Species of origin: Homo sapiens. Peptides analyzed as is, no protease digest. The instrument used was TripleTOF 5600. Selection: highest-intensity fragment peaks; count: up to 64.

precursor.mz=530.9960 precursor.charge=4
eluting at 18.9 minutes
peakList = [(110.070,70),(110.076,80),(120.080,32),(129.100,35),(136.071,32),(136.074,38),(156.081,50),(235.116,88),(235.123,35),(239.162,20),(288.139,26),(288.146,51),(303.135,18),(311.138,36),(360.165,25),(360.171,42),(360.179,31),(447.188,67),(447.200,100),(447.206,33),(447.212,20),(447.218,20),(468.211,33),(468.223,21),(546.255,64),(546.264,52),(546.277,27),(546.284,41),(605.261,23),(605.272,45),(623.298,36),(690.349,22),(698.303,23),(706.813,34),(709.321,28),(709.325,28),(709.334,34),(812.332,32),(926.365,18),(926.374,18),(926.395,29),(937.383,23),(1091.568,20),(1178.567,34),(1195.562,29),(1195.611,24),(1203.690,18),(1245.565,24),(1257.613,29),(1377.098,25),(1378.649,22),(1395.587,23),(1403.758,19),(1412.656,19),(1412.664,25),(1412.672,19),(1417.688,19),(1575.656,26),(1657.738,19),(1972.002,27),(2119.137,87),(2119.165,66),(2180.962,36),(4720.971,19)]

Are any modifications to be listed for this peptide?
No.

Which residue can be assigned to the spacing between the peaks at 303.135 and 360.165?
The gap equals 57.030 and corresponds to glycine (G), which has a residue mass of 57.021.

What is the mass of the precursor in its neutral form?
Evaluating 4 × (m/z − 1.00728) gives 2119.955 Da.

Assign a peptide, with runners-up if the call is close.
{"HPAENGKSNFLNCYVSGFH": "very high, 99%"}

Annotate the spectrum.
  447.200 y4
  235.116 b2
  110.070 imm. H
  546.264 y5
  288.146 b3-H2O
  156.081 y1
  136.074 imm. Y
  1178.567 b11-NH3
  709.334 y6
  706.813 b13²⁺
  120.080 imm. F
  812.332 y7
  1195.562 b11
  1575.656 b14
  360.165 y3
  1395.587 b13-NH3
  698.303 b13-NH3²⁺
  468.223 b9²⁺
  1657.738 b15-NH3
  1412.656 b13
  303.135 y2
  926.374 y8

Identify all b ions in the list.
b2, b9, b11, b13 and b14.